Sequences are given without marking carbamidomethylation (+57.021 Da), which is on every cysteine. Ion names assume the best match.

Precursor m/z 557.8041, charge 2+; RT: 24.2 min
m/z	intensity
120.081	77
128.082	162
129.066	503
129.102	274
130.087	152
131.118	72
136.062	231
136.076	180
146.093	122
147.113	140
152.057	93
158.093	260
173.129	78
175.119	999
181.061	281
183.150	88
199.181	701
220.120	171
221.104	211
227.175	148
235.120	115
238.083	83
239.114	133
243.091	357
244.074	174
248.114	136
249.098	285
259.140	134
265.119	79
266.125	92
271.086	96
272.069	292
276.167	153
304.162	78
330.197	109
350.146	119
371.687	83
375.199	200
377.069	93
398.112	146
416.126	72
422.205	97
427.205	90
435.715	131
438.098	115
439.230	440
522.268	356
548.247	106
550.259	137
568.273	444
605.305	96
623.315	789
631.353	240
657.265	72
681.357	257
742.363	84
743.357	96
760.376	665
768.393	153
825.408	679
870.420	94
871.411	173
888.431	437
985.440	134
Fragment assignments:
- 175.119: y_1 +R
- 304.162: y_2 +E
- 375.199: y_3 +A
- 522.268: y_4 +F
- 623.315: y_5 +T
- 760.376: y_6 +H
- 888.431: y_7 +Q
- 227.175: b_2 +LI
- 158.093: y_1-17
- 605.305: y_5-18
- 742.363: y_6-18
- 371.687: y_6-18(2+)
- 870.420: y_7-18
- 871.411: y_7-17
- 435.715: y_7-18(2+)
- 199.181: a_2
- 120.081: immonium F
Possible peptides: {"LIQHTFAER": "very strong, 99%"}
Modifications: none | Theoretical neutral mass: 1113.5931 Da | Backbone bonds with an ion: 7 of 8 | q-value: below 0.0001 | Protein's organism: Proteus mirabilis | Stretches of unproven order: none

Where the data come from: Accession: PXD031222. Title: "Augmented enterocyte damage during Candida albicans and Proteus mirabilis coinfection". Organisms in this study: Candida albicans and Proteus mirabilis HI4320. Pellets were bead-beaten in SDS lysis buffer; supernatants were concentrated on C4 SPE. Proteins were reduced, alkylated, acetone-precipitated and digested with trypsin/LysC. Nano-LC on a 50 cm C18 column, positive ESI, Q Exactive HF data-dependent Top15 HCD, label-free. Recorded for this sample: strain: HI4320; medium: KBM cell culture medium; treatment: none (unconditioned medium); time: 5 h. Enzymatic digestion was performed using trypsin. The instrument used was Q Exactive HF.